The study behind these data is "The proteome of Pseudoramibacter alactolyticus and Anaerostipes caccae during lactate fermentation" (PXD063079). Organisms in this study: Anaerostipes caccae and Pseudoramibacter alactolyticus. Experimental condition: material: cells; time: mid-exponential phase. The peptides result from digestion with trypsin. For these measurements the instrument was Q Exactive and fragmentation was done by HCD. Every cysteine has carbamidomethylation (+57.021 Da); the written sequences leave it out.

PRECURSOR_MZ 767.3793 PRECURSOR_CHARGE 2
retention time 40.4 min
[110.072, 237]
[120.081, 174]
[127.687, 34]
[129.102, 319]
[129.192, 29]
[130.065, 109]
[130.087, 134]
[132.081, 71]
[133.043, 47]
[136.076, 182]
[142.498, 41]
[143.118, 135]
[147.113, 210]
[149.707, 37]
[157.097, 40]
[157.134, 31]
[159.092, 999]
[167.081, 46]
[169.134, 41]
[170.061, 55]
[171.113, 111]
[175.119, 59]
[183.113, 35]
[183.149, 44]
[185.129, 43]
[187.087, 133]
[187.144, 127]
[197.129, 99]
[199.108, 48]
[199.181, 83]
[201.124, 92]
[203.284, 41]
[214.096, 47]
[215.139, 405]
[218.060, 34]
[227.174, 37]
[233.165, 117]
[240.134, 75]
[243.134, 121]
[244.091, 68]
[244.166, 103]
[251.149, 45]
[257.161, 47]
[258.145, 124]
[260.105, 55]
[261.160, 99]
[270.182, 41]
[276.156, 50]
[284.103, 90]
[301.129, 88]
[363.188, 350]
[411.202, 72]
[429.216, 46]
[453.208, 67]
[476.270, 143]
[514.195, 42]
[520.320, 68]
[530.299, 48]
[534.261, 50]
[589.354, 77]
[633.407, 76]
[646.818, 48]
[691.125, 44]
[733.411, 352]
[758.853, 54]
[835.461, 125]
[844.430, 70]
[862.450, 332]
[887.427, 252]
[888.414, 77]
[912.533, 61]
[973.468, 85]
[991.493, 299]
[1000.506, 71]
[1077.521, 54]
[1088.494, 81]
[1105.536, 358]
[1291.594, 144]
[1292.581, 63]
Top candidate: ELWNEEGSILSEK 0.99
Precursor mass error: +5.3 ppm
Share of listed intensity explained: 54%
Cleavages seen: 10 of 12
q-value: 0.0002
Organism: Anaerostipes caccae
Precursor neutral mass: 1532.744 Da
Annotated peaks: 147.113 is y1, 276.156 is y2, 363.188 is y3, 476.270 is y4, 589.354 is y5, 733.411 is y7, 862.450 is y8, 991.493 is y9, 1105.536 is y10, 243.134 is b2, 429.216 is b3, 129.102 is y1-H2O, 130.087 is y1-NH3, 258.145 is y2-H2O, 844.430 is y8-H2O, 411.202 is b3-H2O, 215.139 is a2, 758.853 is p-NH3++, 183.113 is int(SI-H2O), 199.181 is int(IL-CO), 201.124 is int(SI), 227.174 is int(IL), 244.091 is int(NE), 301.129 is int(WN), 159.092 is imm W